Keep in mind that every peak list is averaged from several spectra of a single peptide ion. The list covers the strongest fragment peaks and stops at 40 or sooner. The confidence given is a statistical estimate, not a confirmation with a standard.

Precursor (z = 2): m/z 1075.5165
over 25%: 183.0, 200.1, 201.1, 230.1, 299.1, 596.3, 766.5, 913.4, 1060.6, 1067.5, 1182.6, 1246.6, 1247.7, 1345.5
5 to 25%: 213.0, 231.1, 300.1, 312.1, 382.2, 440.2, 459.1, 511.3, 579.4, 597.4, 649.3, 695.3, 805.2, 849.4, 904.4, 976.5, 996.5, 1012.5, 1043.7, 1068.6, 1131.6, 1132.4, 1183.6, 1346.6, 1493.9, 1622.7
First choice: AQVTEEM[Oxidation]VDAFM[Oxidation]AVRPLPN - secure, 99%
Modified residues: oxidation on M7 and oxidation on M12
Theoretical neutral mass: 2149.0184 Da
Bond coverage: 12 of 18
Assigned peaks: y2 +PN 230.1; y4 +PL 440.2; y5 +R 596.3; y6 +V 695.3; y7 +A 766.5; y8 +M[Oxidation] 913.4; y9 +F 1060.6; y10 +A 1131.6; y11 +D 1246.6; y12 +V 1345.5; b2 +AQ 200.1; b3 +V 299.1; b7 805.2; b8 +V 904.4; y2-NH3 213.0; y5-NH3 579.4; b2-NH3 183.0; b4-H2O 382.2; b5-H2O 511.3; parent-NH3++ 1067.5; y5 iso1 597.4; y10 iso1 1132.4; y11 iso1 1247.7; y12 iso1 1346.6

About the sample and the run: Sample from Zea mays. Fragment ions were generated by HCD. MS2 resolution: low (0.5 m/z tolerance).